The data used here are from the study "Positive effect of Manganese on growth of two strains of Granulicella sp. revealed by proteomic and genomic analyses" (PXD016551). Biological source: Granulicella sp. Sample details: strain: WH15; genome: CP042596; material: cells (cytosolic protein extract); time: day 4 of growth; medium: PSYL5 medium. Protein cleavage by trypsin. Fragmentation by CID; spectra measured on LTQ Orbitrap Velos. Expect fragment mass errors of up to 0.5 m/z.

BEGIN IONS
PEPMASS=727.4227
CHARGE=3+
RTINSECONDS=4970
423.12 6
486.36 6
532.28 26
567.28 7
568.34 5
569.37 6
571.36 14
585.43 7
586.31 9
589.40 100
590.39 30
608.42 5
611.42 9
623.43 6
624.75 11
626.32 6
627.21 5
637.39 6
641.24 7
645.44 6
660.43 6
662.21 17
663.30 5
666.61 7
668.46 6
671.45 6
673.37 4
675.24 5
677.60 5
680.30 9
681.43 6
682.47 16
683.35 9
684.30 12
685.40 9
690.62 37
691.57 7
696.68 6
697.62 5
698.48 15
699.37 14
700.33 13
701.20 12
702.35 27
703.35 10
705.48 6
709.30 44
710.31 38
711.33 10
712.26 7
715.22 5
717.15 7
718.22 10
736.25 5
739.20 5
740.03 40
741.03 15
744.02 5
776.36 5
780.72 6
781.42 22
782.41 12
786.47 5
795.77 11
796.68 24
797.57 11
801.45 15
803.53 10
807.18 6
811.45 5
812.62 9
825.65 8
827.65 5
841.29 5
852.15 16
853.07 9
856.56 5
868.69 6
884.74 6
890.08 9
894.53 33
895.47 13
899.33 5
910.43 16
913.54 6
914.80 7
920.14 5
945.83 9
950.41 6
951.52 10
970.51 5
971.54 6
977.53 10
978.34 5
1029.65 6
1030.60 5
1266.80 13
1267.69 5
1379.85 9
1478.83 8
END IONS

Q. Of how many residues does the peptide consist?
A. Length: 21 residues.

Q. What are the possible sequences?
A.
1. LLADVVAVIGSIDIVLGEIDR [0.99]

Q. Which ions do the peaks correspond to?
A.
- y4, 532.28
- y5, 589.40
- y5 isotope, 590.39
- b6, 611.42
- b7, 682.47
- b7 isotope, 683.35
- y6-H2O, 684.30
- b14 2+, 690.62
- y6, 702.35
- y6 isotope, 703.35
- b15 2+, 740.03
- b8, 781.42
- b8 isotope, 782.41
- b16 2+, 796.68
- y7, 801.45
- y17 2+, 884.74
- b9, 894.53
- b9 isotope, 895.47
- b10, 951.52
- y19 2+, 977.53
- y9, 1029.65
- y9 isotope, 1030.60
- b13, 1266.80
- b13 isotope, 1267.69
- b14, 1379.85
- b15, 1478.83

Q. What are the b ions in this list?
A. b6, b7, b8, b9, b10, b13, b14, b15 and b16.

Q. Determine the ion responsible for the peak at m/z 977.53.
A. The ion at m/z 977.53 is y19 2+, corresponding to the last 19 residues (ADVVAVIGSIDIVLGEIDR), charge 2+.